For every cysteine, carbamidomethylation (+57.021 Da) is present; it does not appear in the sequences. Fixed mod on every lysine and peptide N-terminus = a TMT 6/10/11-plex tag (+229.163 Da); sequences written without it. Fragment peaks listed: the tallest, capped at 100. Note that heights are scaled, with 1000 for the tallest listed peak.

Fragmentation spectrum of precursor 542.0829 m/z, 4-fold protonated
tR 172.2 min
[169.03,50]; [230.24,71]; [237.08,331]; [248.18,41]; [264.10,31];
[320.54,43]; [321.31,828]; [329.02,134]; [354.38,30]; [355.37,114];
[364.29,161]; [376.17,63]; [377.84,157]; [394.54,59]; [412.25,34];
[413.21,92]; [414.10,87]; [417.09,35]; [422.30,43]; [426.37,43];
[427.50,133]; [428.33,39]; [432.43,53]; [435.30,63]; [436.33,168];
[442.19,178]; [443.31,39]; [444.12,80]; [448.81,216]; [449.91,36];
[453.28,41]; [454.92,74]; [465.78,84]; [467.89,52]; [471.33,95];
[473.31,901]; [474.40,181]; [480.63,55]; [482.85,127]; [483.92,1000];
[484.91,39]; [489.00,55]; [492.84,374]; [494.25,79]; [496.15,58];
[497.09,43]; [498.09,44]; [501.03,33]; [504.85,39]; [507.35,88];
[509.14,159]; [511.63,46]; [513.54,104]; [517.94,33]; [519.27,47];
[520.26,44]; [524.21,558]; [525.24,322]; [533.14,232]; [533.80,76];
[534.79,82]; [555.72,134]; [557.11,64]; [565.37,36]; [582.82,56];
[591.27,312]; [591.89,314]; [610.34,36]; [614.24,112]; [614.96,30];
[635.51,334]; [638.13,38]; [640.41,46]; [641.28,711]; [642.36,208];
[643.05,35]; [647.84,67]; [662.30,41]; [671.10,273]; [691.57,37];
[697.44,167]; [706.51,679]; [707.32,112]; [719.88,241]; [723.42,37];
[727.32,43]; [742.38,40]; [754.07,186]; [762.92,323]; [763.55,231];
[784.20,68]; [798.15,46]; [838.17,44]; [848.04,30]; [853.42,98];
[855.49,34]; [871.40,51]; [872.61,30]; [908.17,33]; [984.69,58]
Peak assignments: y1 = 376.17 | y2 = 473.31 | y2^2 = 237.08 | y4 = 641.28 | y4^2 = 321.31 | y5^2 = 377.84 | y6^2 = 413.21 | y7^2 = 448.81 | y9^2 = 591.27 | y10^2 = 647.84 | y12^2 = 719.88 | b2 = 444.12 | b3 = 557.11 | b4 = 614.24 | b5 = 727.32 | b5^2 = 364.29 | b7 = 871.40 | b7^2 = 436.33 | b8^2 = 492.84 | b10^2 = 635.51 | b11^2 = 671.10 | b12^2 = 706.51 | b13^2 = 762.92 | b7-H2O = 853.42 | b8-H2O^2 = 483.92 | b12-H2O^2 = 697.44 | y2+i = 474.40 | y4+i = 642.36
Putative peptide: DVIGLGSLVWAALPAPK
Conf.: 99%
Precursor error: -0.0 ppm; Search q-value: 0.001; Protein's organism: Paratrimastix pyriformis; Observed mass: 2164.302 Da; Cleavage: one end was not made by the enzyme; Order not fixed by the main ion series: D1-V2, G6-S7, V9-W10, P14-A15

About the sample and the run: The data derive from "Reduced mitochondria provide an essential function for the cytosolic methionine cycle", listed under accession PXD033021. The biological material was derived from Paratrimastix pyriformis. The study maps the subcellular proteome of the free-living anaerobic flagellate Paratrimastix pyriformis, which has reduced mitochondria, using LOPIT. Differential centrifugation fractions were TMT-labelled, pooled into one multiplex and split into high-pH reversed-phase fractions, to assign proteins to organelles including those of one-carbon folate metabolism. Sample conditions: material: cells; tmt channels: differential centrifugation subcellular fractions (LOPIT). The peptides result from digestion with trypsin. Fragmentation by CID; spectra measured on Orbitrap Fusion. Expect fragment mass errors of up to 0.5 m/z.